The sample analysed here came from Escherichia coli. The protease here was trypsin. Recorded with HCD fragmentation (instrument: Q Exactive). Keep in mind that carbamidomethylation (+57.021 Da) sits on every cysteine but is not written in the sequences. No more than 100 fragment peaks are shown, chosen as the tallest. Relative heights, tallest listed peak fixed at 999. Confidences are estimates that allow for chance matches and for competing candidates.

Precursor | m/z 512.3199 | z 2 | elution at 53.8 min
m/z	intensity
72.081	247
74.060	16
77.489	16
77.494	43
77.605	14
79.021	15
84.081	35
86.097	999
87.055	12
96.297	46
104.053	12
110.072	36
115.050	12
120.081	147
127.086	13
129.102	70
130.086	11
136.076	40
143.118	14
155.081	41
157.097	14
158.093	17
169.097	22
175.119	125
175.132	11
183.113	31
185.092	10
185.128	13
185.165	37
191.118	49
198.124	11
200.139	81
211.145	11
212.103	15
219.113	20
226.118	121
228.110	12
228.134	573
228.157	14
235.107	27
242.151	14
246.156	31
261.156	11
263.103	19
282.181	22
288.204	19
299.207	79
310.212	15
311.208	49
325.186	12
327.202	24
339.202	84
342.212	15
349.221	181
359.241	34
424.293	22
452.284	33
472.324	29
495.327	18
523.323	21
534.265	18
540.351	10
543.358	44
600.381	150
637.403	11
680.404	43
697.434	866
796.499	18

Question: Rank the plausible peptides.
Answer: GGLVPGALLAR [99%]

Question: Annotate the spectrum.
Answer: immonium V at 72.081; immonium L/I at 86.097; a2 at 87.055; b2 at 115.050; internal PG-CO at 127.086; internal PG at 155.081; y1-NH3 at 158.093; y1 at 175.119; internal AL at 185.128; a3 at 200.139; internal PGA at 226.118; b3 at 228.134; internal GAL at 242.151; y2 at 246.156; a4 at 299.207; internal LVP at 310.212; internal VPGA at 325.186; b4 at 327.202; internal PGAL at 339.202; y3-NH3 at 342.212; y7++ at 349.221; y3 at 359.241; internal PGALL at 452.284; y4 at 472.324; internal PGALLA at 523.323; y5 at 543.358; y6 at 600.381; y7-NH3 at 680.404; y7 at 697.434; y8 at 796.499